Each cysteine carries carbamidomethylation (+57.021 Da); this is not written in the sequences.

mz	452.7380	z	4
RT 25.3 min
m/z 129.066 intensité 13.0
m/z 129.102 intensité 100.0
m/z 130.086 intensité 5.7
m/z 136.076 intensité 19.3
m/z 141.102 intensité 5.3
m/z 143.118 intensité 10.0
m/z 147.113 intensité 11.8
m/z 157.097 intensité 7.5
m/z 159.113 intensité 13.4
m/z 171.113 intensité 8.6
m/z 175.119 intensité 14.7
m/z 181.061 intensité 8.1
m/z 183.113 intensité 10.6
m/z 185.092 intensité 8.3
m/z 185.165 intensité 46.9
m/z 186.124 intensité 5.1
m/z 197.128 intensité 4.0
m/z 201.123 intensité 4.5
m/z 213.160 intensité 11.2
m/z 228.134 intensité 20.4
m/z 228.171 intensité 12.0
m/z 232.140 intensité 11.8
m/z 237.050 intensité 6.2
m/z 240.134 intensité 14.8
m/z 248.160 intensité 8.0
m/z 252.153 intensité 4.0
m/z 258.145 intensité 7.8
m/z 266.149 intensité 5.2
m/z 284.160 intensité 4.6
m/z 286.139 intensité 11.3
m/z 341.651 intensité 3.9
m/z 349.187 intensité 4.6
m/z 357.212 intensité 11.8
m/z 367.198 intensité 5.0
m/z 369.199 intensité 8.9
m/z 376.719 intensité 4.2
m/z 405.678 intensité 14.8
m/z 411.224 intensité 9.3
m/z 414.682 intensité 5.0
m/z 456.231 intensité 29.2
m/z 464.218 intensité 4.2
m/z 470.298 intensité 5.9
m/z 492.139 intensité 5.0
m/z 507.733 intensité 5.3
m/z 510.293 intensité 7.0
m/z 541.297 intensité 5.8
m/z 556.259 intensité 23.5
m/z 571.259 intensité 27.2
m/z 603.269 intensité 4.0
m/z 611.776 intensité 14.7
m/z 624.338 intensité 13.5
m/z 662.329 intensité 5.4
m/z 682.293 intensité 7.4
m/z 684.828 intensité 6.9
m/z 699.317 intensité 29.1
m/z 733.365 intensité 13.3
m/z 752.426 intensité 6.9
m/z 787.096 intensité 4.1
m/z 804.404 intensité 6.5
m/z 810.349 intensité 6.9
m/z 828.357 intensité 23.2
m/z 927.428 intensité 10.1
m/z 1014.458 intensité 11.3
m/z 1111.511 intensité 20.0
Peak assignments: b2 at 129.07, int(AV-CO) at 143.12, int(PS-CO) at 157.10, int(AV) at 171.11, y1 at 175.12, int(PS) at 185.09, int(VI-CO) at 185.17, int(VI) at 213.16, b3 at 228.13, int(VK) at 228.17, y2 at 232.14, int(KE-H2O) at 240.13, int(KE) at 258.15, int(PSV-H2O) at 266.15, int(PSV) at 284.16, y6-NH3^2 at 341.65, int(VKE) at 357.21, y3 at 369.20, y7-H2O^2 at 405.68, y7^2 at 414.68, y4 at 456.23, y8^2 at 464.22, int(IVKE) at 470.30, y9^2 at 507.73, y10^2 at 556.26, y5 at 571.26, y11-H2O^2 at 611.78, y6-NH3 at 682.29, y12^2 at 684.83, y6 at 699.32, y7-H2O at 810.35, y7 at 828.36, y8 at 927.43, y9 at 1014.46, y10 at 1111.51
Best candidate: GAVIVKEPSVEQDSHGR
Estimated probability: 99%
Modified residues: none
Molecular formula: C76H126N24O27
Calculated monoisotopic mass: 1806.9224 Da
Error: +0.3 ppm
Protein's organism: Dicentrarchus labrax
Measured neutral mass: 1806.923 Da
Likely also present: NM(ox)DDIKNVYTK [z=3] - y1 at 147.11, y2 at 248.16, y3 at 411.22, b4 at 492.14, y4 at 510.29, y5 at 624.34, y6 at 752.43

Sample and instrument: Sample from Dicentrarchus labrax. Recorded for this sample: material: liver; time: 85 days of feeding. Protein digestion was performed with trypsin. The measurements were made on Q Exactive.